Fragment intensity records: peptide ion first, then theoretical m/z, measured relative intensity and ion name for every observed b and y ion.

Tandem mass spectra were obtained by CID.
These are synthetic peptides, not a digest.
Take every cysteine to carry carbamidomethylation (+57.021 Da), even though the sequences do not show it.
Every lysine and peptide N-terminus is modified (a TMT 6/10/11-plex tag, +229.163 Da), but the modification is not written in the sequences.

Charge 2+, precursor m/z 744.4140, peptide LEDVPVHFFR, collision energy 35
322.187 1 y(2)+
343.254 7 b(1)+
469.256 3 y(3)+
472.297 12 b(2)+
510.290 18 b(7)++
573.291 1 y(9)++
583.824 8 b(8)++
587.324 100 b(3)+
606.315 4 y(4)+
657.358 4 b(9)++
686.392 21 b(4)+
705.383 4 y(5)+
783.445 3 b(5)+
802.436 27 y(6)+
882.513 18 b(6)+
901.504 99 y(7)+
1016.531 11 y(8)+
1019.572 7 b(7)+
1145.574 14 y(9)+
1166.641 3 b(8)+
1313.709 8 b(9)+

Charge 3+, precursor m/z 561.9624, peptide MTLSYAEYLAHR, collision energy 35
175.119 11 y(1)+
248.653 8 y(4)++
312.178 24 y(2)+
330.185 18 y(5)++
361.211 4 b(1)+
383.215 100 y(3)+
394.706 9 y(6)++
430.225 26 y(7)++
462.258 8 b(2)+
496.299 85 y(4)+
511.756 16 y(8)++
575.342 20 b(3)+
611.814 3 y(10)++
659.362 88 y(5)+
662.374 61 b(4)+
755.384 23 b(11)++
788.405 57 y(6)+
825.438 57 b(5)+
859.442 27 y(7)+
896.475 30 b(6)+
1022.505 3 y(8)+
1025.517 59 b(7)+
1188.581 10 b(8)+
1372.702 3 b(10)+

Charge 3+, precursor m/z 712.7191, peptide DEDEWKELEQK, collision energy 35
317.192 2 y(3)++
345.197 16 b(1)+
376.276 34 y(1)+
438.255 1 y(5)++
474.240 16 b(2)+
504.334 28 y(2)+
589.267 85 b(3)+
616.884 21 y(6)++
631.327 32 b(6)++
633.377 29 y(3)+
695.848 55 b(7)++
718.309 12 b(4)+
746.461 28 y(4)+
752.390 34 b(8)++
774.445 100 y(8)++
816.911 59 b(9)++
831.959 19 y(9)++
875.504 20 y(5)+
880.941 19 b(10)++
896.480 33 y(10)++
904.389 10 b(5)+
1232.761 1 y(6)+
1261.646 5 b(6)+
1390.689 6 b(7)+
1632.816 1 b(9)+